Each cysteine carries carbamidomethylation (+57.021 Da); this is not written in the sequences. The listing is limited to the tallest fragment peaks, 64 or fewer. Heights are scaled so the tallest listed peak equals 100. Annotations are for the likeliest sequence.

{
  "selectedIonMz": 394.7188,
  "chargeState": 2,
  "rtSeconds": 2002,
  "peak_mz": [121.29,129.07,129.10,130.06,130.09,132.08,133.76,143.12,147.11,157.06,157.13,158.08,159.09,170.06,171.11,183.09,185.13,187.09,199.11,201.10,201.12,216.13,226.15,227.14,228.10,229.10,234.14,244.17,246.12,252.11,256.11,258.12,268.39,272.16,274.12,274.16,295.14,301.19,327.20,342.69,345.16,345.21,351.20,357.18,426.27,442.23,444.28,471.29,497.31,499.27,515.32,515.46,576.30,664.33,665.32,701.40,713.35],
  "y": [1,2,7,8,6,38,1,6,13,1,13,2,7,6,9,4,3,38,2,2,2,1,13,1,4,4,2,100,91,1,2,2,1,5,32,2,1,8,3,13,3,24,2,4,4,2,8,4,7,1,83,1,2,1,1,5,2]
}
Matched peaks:
244.17,y2
246.12,a2
515.32,y5
274.12,b2
345.21,y3
147.11,y1
342.69,y6-NH3^2
226.15,y2-H2O
171.11,int. AV
444.28,y4
159.09,imm(W)
497.31,y5-H2O
129.10,y1-H2O
130.09,y1-NH3
143.12,int. AV-CO
701.40,y6
272.16,int. AVT
426.27,y4-H2O
345.16,b3
327.20,y3-H2O
258.12,int. WA
351.20,y6^2
199.11,int. TP
201.12,int. VT
256.11,b2-H2O
227.14,y2-NH3
Putative IDs: {"SWAVTPK": "secure"}
Modifications: none; Theoretical neutral mass: 787.4228 Da; Error: +0.3 ppm; Matched intensity: 73%; Measured neutral mass: 787.423 Da; Termini: one end was not made by the enzyme

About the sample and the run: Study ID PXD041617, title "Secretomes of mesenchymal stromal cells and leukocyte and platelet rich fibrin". Origin (species): Homo sapiens. Experimental condition: material: L-PRF conditioned medium; extract: conditioned medium, 3 kDa ultrafiltration. The proteins were cleaved with trypsin. Fragmentation by HCD; spectra measured on LTQ Orbitrap Elite.